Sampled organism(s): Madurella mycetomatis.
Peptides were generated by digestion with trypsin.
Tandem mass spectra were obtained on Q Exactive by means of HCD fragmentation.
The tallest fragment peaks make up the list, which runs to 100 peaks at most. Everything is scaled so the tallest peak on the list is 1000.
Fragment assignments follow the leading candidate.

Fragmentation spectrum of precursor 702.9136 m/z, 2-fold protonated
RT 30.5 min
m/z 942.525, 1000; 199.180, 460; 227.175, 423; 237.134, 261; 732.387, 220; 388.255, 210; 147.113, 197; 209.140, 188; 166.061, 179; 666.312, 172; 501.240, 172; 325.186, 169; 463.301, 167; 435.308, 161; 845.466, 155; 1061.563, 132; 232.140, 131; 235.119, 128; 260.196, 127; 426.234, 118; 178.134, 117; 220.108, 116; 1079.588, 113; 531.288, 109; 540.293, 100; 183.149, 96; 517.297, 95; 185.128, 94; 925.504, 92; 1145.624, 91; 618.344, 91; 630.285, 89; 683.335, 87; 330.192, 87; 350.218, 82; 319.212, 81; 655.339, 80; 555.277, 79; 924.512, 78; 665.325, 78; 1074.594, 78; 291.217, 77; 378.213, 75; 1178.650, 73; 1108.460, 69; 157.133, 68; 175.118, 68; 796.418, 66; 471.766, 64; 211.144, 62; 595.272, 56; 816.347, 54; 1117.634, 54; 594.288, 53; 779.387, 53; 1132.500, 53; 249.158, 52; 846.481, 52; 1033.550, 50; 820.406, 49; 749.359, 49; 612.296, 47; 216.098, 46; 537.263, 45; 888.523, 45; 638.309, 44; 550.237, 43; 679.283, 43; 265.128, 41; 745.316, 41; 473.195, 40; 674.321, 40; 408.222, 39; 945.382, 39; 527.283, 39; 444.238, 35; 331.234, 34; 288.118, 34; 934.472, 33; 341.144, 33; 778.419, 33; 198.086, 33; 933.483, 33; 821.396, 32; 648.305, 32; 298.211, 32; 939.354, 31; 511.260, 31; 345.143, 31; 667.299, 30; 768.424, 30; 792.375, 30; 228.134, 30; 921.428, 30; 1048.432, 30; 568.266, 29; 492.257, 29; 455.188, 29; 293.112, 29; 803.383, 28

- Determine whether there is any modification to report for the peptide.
  No reportable modification.

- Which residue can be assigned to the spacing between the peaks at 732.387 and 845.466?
  Measured gap 113.079 versus residue mass 113.084: a match to leucine or isoleucine (L/I).

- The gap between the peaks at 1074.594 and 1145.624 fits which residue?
  Spacing 71.030 -> alanine (A), residue mass 71.037.

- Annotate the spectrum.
  147.113 → y1 +K
260.196 → y2 +L
331.234 → y3 +A
388.255 → y4 +G
517.297 → y5 +E
618.344 → y6 +T
732.387 → y7 +N
845.466 → y8 +L
942.525 → y9 +P
471.766 → y9++
1079.588 → y10 +H
540.293 → y10++
1178.650 → y11 +V
227.175 → b2 +II
463.301 → b4 +VH
888.523 → b8
1074.594 → b10 +EG
1145.624 → b11 +A
924.512 → y9-H2O
925.504 → y9-NH3
1061.563 → y10-H2O
531.288 → y10-H2O++
199.180 → a2
435.308 → a4
1117.634 → a11
157.133 → internal-AL-CO
183.149 → internal-PL-CO
185.128 → internal-AL
198.086 → internal-NT-H2O
209.140 → internal-VH-CO
211.144 → internal-PL
216.098 → internal-NT
228.134 → internal-LN
235.119 → internal-HP
237.134 → internal-VH
288.118 → internal-TEG
325.186 → internal-PLN
350.218 → internal-IVH
426.234 → internal-PLNT
555.277 → internal-PLNTE
612.296 → internal-PLNTEG

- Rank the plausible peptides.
  1. IIVHPLNTEGALK, almost certain, 99%

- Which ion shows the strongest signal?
  m/z 942.525 is identified as y9, representing the last 9 residues (PLNTEGALK), charge 1+.

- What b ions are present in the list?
  b2, b4, b8, b10 and b11.

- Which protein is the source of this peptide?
  Large ribosomal subunit protein uL23 N-terminal domain-containing protein (MMYC01_203711, A0A175W867), residues 75 to 87.